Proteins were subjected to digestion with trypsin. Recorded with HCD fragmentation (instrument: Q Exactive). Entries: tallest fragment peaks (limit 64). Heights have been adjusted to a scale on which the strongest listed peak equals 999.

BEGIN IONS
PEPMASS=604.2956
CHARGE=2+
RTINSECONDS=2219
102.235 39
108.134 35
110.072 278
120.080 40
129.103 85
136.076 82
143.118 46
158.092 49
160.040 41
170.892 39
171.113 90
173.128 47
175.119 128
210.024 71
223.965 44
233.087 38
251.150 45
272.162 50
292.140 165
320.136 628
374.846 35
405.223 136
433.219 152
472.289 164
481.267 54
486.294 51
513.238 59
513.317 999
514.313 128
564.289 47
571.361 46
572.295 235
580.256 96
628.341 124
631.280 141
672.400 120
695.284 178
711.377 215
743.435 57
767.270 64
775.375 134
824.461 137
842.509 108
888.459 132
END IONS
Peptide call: (-17.03)-QAHLM(+15.99)DPQLR
How sure: 0.99
Runners-up: none
Modified residues: cyclisation to pyroglutamate on the N-terminus and oxidation on M5
Molecular formula: C51H82N16O16S
Monoisotopic mass: 1206.5815 Da
Intensity explained: 70%
Bonds covered: 5 of 9
Neutral mass: 1206.577 Da
What each peak is: 513.317 y4; 320.136 b3; 110.072 imm. H; 572.295 parent-CH4SO^2; 711.377 y6-CH4SO; 695.284 b6; 292.140 a3; 433.219 b4; 631.280 b6-CH4SO; 824.461 y7-CH4SO; 405.223 a4; 775.375 y6; 888.459 y7; 175.119 y1; 628.341 y5; 580.256 b5; 158.092 y1-NH3; 251.150 int(HL)